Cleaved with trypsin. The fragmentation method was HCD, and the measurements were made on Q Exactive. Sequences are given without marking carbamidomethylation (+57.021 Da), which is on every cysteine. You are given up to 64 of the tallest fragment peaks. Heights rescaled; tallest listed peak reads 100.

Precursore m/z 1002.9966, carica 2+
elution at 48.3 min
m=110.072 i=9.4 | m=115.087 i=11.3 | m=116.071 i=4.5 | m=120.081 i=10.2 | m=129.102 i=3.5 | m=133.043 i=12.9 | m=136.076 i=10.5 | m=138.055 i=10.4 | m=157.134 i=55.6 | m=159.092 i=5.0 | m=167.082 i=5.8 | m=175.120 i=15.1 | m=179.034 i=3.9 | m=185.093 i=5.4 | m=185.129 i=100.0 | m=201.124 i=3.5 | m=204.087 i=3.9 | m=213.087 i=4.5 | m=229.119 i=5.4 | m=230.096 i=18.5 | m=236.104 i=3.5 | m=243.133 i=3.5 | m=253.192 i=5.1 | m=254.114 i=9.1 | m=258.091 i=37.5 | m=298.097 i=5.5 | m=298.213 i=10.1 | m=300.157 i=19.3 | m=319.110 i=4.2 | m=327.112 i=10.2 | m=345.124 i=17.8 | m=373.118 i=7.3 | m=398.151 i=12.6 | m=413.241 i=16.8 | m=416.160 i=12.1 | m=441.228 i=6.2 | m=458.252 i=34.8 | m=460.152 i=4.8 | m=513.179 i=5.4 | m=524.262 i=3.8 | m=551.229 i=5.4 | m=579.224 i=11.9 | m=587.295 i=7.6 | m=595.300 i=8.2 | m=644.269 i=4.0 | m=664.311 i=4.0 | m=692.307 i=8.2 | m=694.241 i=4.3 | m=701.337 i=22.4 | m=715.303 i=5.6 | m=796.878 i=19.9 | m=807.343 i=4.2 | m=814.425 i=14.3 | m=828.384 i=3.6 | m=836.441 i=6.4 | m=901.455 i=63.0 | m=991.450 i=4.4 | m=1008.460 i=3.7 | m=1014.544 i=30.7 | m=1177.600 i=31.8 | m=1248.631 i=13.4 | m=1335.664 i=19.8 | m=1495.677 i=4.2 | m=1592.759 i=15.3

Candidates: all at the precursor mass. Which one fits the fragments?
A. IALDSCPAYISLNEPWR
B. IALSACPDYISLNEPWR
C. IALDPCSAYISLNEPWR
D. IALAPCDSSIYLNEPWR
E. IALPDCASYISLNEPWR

C, i.e. IALDPCSAYISLNEPWR. Matches (b and y ions) = 16 for A, 12 for B, 18 for C, 9 for D and 14 for E.

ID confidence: very strong
Assignments:
185.129	b2+
901.455	y7+
157.134	a2+
258.091	int. PC
458.252	y3+
1177.600	y9+
1014.544	y8+
701.337	y5+
796.878	y13++
1335.664	y11+
300.157	int. ALD
230.096	int. PC-CO
345.124	int. PCS
413.241	b4+
1592.759	y13+
175.120	y1+
814.425	y6+
1248.631	y10+
133.043	imm(C(cam))
416.160	int. PCSA
579.224	int. PCSAY
136.076	imm(Y)
327.112	int. PCS-H2O
298.213	b3+
692.307	int. PCSAYI
587.295	y4+
373.118	int. DPC
441.228	y3-NH3+
229.119	int. LD
185.093	int. DP-CO
159.092	imm(W)
460.152	int. DPCS
213.087	int. DP
991.450	b9+
1495.677	y12+
319.110	int. CSA
828.384	b8+
201.124	int. IS